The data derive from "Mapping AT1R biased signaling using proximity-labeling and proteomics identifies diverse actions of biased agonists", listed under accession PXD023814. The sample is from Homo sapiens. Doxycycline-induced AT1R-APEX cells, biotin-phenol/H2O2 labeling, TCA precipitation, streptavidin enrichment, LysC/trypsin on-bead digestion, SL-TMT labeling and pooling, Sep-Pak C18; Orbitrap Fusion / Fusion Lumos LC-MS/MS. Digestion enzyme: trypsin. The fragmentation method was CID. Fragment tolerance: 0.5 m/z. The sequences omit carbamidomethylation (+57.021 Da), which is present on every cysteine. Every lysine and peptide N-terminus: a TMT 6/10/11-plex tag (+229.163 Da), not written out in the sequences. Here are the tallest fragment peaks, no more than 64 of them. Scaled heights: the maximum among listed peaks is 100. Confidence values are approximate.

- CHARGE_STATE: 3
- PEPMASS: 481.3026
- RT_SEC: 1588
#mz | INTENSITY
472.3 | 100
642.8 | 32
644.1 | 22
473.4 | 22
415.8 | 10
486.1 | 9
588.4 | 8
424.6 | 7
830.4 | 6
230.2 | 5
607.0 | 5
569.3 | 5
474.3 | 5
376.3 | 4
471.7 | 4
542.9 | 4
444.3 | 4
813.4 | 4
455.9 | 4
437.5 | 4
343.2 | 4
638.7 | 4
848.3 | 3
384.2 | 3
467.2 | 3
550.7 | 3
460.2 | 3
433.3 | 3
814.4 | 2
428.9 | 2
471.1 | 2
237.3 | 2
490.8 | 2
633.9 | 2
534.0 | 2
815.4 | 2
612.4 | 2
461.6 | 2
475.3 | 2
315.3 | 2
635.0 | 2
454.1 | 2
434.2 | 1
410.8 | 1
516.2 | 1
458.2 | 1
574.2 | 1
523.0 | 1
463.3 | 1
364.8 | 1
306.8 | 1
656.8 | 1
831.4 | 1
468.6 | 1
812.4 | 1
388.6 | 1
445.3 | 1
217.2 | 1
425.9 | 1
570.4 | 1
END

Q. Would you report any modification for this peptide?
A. No, none.

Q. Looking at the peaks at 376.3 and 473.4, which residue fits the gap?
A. Spacing 97.1 -> proline (P), residue mass 97.1.

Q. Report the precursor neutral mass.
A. By the relation M = (m/z − 1.00728) × 3, M is 1440.886 Da.

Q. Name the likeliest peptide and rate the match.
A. LEPPFRPK [0.99]

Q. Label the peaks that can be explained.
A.
mz,ion
472.3,b2
473.4,y2
486.1,y6++
569.3,b3
474.3,y2 M+1
376.3,y1
444.3,a2
813.4,b5
437.5,y5++
343.2,b1
814.4,b5 M+1
570.4,b3 M+1

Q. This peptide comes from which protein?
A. Protein kinase C delta type (PRKCD, Q05655), residues 616 to 623.

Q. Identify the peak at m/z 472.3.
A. The peak at m/z 472.3 is b2: the first 2 residues (LE), charge 1+.

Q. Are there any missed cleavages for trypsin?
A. Zero missed sites.

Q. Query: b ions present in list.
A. b1, b2, b3 and b5.